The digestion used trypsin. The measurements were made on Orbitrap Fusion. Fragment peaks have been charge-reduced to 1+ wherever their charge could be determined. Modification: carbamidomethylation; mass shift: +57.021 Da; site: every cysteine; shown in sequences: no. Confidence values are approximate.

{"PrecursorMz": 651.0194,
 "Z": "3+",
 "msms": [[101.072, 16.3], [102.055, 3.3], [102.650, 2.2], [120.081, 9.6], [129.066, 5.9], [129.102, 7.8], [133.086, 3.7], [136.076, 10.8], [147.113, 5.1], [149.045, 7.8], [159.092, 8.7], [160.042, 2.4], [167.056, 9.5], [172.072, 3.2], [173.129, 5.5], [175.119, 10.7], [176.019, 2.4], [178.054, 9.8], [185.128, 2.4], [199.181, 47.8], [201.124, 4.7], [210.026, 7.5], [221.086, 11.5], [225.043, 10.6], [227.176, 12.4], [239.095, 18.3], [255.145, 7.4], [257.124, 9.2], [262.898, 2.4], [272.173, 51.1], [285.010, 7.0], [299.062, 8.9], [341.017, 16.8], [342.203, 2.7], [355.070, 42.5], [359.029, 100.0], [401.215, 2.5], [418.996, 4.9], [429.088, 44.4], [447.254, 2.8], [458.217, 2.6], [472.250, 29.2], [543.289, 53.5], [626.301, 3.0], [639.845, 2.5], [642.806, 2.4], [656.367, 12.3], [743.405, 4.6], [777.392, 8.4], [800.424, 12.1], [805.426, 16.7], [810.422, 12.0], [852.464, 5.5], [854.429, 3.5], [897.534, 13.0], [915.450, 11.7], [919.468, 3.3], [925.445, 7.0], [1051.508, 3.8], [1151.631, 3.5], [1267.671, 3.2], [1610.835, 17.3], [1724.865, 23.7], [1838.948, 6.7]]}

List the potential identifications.
ILDWRPALADGSLAAEPR
Est. probability: 99%
Also possible: none

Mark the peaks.
102.055 immonium E, 159.092 immonium W, 173.129 internal SL-CO, 175.119 y1, 185.128 internal AL, 199.181 a2, 201.124 internal SL, 227.176 b2, 255.145 y2-NH3, 272.173 y2, 342.203 b3, 401.215 y3, 458.217 internal DWR, 472.250 y4, 543.289 y5, 656.367 y6, 743.405 y7, 800.424 y8, 805.426 y15^2, 852.464 b7, 854.429 y16-NH3^2, 915.450 y9, 919.468 y17^2, 1151.631 b10, 1267.671 y13, 1724.865 y16

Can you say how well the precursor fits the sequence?
Against the calculated m/z of 651.0180, the error is +2.1 ppm.

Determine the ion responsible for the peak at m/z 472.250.
The annotation at m/z 472.250 is y4, which stands for the last 4 residues (AEPR), charge 1+.

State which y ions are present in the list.
y1, y2, y3, y4, y5, y6, y7, y8, y9, y13, y15, y16 and y17.